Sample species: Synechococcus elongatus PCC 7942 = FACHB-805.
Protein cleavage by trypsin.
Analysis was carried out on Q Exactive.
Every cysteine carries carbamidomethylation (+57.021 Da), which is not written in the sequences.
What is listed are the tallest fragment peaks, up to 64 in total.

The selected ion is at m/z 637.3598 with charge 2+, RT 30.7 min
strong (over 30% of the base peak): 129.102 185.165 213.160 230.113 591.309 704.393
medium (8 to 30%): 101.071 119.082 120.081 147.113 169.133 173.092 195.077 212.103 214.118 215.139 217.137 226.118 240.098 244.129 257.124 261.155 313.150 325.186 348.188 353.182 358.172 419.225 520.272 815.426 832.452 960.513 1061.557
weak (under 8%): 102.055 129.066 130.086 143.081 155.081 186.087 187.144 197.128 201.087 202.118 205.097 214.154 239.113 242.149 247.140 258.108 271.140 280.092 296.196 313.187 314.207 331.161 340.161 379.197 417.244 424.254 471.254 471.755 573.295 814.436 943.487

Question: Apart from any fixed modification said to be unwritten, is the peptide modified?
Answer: The answer is no.

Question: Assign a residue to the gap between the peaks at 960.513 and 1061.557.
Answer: A gap of 101.044 fits threonine (T), residue mass 101.048.

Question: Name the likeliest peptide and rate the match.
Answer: VLTQQIATASNK
Confidence: very strong, 99%

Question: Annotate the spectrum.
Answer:
imm. Q	101.071
y1-H2O	129.102
y1-NH3	130.086
y1	147.113
int AT-H2O	155.081
int AT	173.092
a2	185.165
int LT-CO	187.144
int LT-H2O	197.128
int TQ-CO	202.118
int TQ-H2O	212.103
b2	213.160
int QI-CO	214.154
int LT	215.139
int TQ	230.113
int QI	242.149
y2-NH3	244.129
int QQ	257.124
y2	261.155
b3-H2O	296.196
int QIA	313.187
b3	314.207
y3-NH3	331.161
int TQQ-H2O	340.161
y3	348.188
int TQQ	358.172
y4	419.225
b4-H2O	424.254
int LTQQ	471.254
y9-H2O++	471.755
y5	520.272
y6-H2O	573.295
y6	591.309
y7	704.393
y8-H2O	814.436
y8-NH3	815.426
y8	832.452
y9-NH3	943.487
y9	960.513
y10	1061.557

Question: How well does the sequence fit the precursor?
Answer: Taking 637.3592 as the calculated m/z, the error equals +1.0 ppm.